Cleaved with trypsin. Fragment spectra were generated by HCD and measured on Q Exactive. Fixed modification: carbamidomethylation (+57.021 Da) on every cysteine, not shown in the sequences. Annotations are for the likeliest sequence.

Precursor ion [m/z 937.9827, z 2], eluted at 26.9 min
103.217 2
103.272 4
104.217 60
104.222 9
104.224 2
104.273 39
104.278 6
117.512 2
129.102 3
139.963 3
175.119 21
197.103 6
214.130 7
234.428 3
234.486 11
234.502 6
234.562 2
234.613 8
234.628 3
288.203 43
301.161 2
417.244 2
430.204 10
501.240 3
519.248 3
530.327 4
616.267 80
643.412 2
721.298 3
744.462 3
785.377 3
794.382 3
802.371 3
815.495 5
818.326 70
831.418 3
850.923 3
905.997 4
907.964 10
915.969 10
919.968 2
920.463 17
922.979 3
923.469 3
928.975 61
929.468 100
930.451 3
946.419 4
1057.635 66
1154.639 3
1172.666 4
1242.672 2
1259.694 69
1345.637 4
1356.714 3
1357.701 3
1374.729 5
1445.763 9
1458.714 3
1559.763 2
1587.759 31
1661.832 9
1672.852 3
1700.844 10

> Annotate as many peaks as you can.
175.12 y1 +R, 288.20 y2 +L, 417.24 y3 +E, 530.33 y4 +L, 643.41 y5 +I, 744.46 y6 +T, 815.50 y7 +A, 1057.64 y9 +KN, 1172.67 y10 +D, 1259.69 y11 +S, 1374.73 y12 +D, 1445.76 y13 +A, 1661.83 y15 +SE, 831.42 y15++, 214.13 b2 +GR, 301.16 b3 +S, 430.20 b4 +E, 501.24 b5 +A, 616.27 b6 +D, 818.33 b8 +SD, 946.42 b9 +K, 1345.64 b13, 1458.71 b14 +L, 1587.76 b15 +E, 794.38 b15++, 1700.84 b16 +L, 850.92 b16++, 1242.67 y11-NH3, 1356.71 y12-H2O, 1357.70 y12-NH3, 197.10 b2-NH3, 785.38 b15-H2O++, 1559.76 a15, 1672.85 a16, 928.98 parent-H2O++, 929.47 parent-NH3++

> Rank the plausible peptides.
GRSEADSDKNATILELR (confident, 99%)

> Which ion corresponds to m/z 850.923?
At m/z 850.923 the ion is b16++, which denotes the first 16 residues (GRSEADSDKNATILEL), charge 2+.

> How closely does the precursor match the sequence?
Compared with the calculated m/z (937.9820), the error amounts to +0.8 ppm.